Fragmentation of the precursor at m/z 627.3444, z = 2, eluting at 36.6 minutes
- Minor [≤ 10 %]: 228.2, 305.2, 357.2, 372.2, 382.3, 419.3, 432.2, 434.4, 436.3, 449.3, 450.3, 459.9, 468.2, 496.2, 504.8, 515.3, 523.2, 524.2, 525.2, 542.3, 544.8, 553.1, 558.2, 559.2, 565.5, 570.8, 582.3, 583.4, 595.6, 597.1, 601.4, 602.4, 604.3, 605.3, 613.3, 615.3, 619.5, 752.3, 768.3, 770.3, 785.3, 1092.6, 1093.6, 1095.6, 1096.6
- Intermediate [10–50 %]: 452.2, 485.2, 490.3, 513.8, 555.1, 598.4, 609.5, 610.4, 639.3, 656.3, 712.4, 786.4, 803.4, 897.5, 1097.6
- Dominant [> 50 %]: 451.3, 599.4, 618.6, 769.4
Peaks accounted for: 451.3: y1 | 598.4: y2 | 712.4: y3 | 769.4: y4 | 897.5: y5 | 449.3: y5++ | 513.8: y6++ | 570.8: y7++ | 228.2: b2 | 357.2: b3 | 485.2: b4 | 542.3: b5 | 656.3: b6 | 803.4: b7 | 752.3: y4-NH3 | 504.8: y6-H2O++ | 468.2: b4-NH3 | 524.2: b5-H2O | 525.2: b5-NH3 | 639.3: b6-NH3 | 785.3: b7-H2O | 786.4: b7-NH3 | 618.6: precursor-H2O++ | 452.2: y1 isotope | 770.3: y4 isotope
Candidates, best first:
1. LNEQGNFK(tmtpro) [near certain]
Molecular formula: C49[13C]7H89N13[15N]2O17 | Theoretical neutral mass: 1252.6736 Da | Precursor error: +0.5 ppm | Bonds covered: 7 of 7 | Protein: E3 ubiquitin-protein ligase RBBP6 (RBBP6, Q7Z6E9) | Residues: 1434-1441 | Protein's organism: Homo sapiens | Observed mass: 1252.674 Da

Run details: Sample species: Homo sapiens. The study used BioID proximity labelling to identify proteins near the receptor tyrosine kinase ALK in neuroblastoma cells. Cells expressing inducible ALK-BirA* fusions were stimulated with ALKAL ligands with or without the ALK inhibitor lorlatinib. Biotinylated proteins were pulled down and quantified by TMT multiplexing. Experimental condition: strain: neuroblastoma cell line expressing inducible ALK-BirA*; material: cells; extract: streptavidin pull-down of biotinylated proteins. Proteins were proteolysed with trypsin. How were the spectra acquired? On Orbitrap Fusion Lumos, using CID. Fragment masses are of low resolution, good to about 0.5 m/z.